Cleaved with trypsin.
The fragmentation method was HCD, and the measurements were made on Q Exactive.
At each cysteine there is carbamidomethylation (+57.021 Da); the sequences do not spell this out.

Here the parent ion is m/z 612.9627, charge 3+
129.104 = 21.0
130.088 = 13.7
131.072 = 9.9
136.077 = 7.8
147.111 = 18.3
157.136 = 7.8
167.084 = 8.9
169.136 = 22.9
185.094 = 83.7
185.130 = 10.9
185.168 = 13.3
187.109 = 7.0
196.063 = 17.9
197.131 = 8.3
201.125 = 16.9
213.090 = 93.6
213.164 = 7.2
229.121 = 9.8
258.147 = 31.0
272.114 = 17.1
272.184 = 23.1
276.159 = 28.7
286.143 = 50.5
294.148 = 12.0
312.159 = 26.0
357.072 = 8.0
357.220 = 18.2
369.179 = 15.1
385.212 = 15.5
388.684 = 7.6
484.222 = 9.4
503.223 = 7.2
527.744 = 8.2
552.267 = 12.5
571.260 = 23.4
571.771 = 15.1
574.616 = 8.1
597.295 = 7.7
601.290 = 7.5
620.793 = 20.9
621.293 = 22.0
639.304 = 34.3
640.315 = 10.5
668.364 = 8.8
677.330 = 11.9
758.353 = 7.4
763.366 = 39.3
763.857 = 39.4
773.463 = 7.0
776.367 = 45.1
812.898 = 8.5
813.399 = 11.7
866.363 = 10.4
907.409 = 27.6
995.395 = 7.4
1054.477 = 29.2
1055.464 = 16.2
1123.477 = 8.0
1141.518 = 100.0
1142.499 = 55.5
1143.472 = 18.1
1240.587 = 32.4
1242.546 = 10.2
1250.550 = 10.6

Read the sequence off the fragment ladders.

Precursor m/z 612.9627, charge 3+, neutral mass 1835.866 Da.

We read the y series from the C-terminus, starting from water plus a proton (19.018):
y1 147.111: +128.093 = K
y2 276.159: +129.048 = E
y4 552.267: +276.108 = a mass that would fit E + F
y5 639.304: +87.037 = S
y6 776.367: +137.063 = H
y7 907.409: +131.042 = M
y8 1054.477: +147.068 = F
y9 1141.518: +87.041 = S
y10 1240.587: +99.069 = V
Step from the last y ion to MH+: 596.29 = a gap (residues unknown)

b series, N-terminal residue first, counted from a proton (1.007):
b2 213.090: +212.083 = a mass that would fit D + P
b3 312.159: +99.069 = V
b4 369.179: +57.020 = G
b6 597.295: +228.116 = a mass that would fit D + L/I, or E + V

Reading, N- to C-terminus: [212.083 Da]VG[228.116 Da]VSFMHS[276.108 Da]EK (unresolved stretches are given as masses).

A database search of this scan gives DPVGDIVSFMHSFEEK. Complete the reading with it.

DP weighs 212.080, for the gap of 212.083.
DI weighs 228.111, for the gap of 228.116.
FE weighs 276.111, for the gap of 276.108.
Peptide mass: 1835.840 Da (calculated).

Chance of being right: 0.99
Fragment matches:
ion	m/z
y1	147.111
y2	276.159
y4	552.267
y5	639.304
y6	776.367
y6 2+	388.684
y7	907.409
y8	1054.477
y8 2+	527.744
y9	1141.518
y9 2+	571.260
y10	1240.587
y10 2+	620.793
y11 2+	677.330
y13 2+	763.366
y14 2+	812.898
y15 3+	574.616
b2	213.090
b3	312.159
b4	369.179
b6	597.295
y1-H2O	129.104
y1-NH3	130.088
y2-H2O	258.147
y5-H2O	621.293
y6-H2O	758.353
b3-H2O	294.148
a2	185.094
internal-PV-CO	169.136
internal-IV-CO	185.168
internal-VS	187.109
internal-PV	197.131
internal-DI-CO	201.125
internal-IV	213.164
internal-DI	229.121
internal-GDI	286.143
internal-VGDI	385.212
y14 2+ iso1	813.399